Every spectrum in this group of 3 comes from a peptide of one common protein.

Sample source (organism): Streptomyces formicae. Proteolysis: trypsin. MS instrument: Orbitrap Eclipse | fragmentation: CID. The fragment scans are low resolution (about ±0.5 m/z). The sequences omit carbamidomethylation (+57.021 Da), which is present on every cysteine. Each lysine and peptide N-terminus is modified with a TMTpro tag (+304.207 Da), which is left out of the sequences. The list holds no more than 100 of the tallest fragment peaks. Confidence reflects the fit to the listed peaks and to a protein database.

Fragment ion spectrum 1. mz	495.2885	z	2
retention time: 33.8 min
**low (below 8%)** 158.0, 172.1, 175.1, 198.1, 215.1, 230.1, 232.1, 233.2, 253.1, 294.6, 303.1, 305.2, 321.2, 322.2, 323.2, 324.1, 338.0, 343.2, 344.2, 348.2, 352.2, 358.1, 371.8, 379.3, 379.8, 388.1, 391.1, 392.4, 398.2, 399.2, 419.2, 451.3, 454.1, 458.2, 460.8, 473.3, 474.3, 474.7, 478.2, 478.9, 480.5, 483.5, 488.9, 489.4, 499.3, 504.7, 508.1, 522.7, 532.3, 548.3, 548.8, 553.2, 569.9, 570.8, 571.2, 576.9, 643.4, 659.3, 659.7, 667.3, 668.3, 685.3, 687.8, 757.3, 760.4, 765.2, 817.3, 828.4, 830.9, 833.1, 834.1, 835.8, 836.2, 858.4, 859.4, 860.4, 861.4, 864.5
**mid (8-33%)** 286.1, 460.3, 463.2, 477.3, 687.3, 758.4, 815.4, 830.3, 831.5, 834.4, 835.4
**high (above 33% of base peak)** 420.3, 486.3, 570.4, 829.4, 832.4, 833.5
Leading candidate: DAPVAGR (85%)
Fragment matches: 175.1 -> y1 | 499.3 -> y5 | 570.4 -> y6 | 420.3 -> b1 | 687.3 -> b4 | 758.4 -> b5 | 815.4 -> b6 | 158.0 -> y1-NH3 | 215.1 -> y2-NH3 | 473.3 -> b2-H2O | 463.2 -> a2 | 286.1 -> y3-NH3 or y6++ | 486.3 -> p-H2O++

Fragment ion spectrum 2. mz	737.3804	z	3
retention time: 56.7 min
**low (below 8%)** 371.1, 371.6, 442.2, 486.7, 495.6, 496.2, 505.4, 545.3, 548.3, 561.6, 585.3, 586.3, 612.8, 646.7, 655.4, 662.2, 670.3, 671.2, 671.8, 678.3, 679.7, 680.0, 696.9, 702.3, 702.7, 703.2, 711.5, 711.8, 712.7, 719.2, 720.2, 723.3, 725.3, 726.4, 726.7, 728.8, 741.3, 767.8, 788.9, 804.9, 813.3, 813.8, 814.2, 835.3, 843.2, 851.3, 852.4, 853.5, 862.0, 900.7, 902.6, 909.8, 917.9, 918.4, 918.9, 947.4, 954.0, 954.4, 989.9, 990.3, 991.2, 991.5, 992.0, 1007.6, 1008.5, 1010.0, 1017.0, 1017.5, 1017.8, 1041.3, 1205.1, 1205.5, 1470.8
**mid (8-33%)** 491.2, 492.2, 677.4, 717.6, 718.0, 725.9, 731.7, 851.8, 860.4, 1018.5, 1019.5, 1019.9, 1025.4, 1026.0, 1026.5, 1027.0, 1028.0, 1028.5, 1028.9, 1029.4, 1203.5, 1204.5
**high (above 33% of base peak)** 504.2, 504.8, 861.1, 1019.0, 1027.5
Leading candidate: ADWPQVSDHERPLAER (99%)
Fragment matches: 585.3 -> y5 | 741.3 -> y6 | 1007.6 -> y8 | 504.2 -> y8++ | 860.4 -> y14++ | 491.2 -> b2 | 677.4 -> b3 | 1203.5 -> b8 | 954.0 -> b14++ | 1019.0 -> b15++ | 851.8 -> y14-H2O++ or y14-NH3++ | 731.7 -> p-H2O+++ | 492.2 -> b2 isotope | 678.3 -> b3 isotope | 1204.5 -> b8 isotope

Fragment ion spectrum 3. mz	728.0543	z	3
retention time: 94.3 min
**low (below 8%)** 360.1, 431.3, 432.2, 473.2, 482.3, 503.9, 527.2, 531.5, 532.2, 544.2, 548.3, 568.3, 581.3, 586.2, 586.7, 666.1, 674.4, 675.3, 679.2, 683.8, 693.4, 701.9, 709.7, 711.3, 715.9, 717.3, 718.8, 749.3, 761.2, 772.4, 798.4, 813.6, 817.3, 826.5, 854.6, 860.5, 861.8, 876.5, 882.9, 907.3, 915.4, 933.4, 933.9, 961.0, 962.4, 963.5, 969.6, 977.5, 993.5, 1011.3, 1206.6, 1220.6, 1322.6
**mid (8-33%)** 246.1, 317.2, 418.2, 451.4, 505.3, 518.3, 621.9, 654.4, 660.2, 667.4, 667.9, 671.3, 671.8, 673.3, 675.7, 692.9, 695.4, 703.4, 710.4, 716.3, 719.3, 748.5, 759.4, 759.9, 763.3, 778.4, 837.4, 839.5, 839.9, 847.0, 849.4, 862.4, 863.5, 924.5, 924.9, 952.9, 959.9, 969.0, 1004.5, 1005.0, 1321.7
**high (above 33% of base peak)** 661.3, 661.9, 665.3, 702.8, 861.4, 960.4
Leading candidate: LADSGIPFDLALCSTAAR (99%)
Fragment matches: 246.1 -> y2 | 317.2 -> y3 | 418.2 -> y4 | 505.3 -> y5 | 665.3 -> y6 | 778.4 -> y7 | 849.4 -> y8 | 962.4 -> y9 | 1321.7 -> y12 | 661.3 -> y12++ | 748.5 -> b5 | 861.4 -> b6 | 1220.6 -> b9 | 667.4 -> b10++ | 702.8 -> b11++ | 759.4 -> b12++ | 839.9 -> b13++ | 969.0 -> b16++ | 1005.0 -> b17++ | 1206.6 -> y11-H2O | 673.3 -> b4-H2O | 924.5 -> b15-H2O++ | 959.9 -> b16-H2O++ | 666.1 -> y6 isotope | 674.4 -> b4-H2O isotope | 749.3 -> b5 isotope | 1322.6 -> y12 isotope

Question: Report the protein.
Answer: Phosphohistidine phosphatase SixA (KY5_1713c, A0A291Q4R7).

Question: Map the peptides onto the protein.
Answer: ADWPQVSDHERPLAER (17-32), DAPVAGR (36-42), LADSGIPFDLALCSTAAR (44-61).

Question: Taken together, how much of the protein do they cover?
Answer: Residue count: 41 covered of 172 total (24%).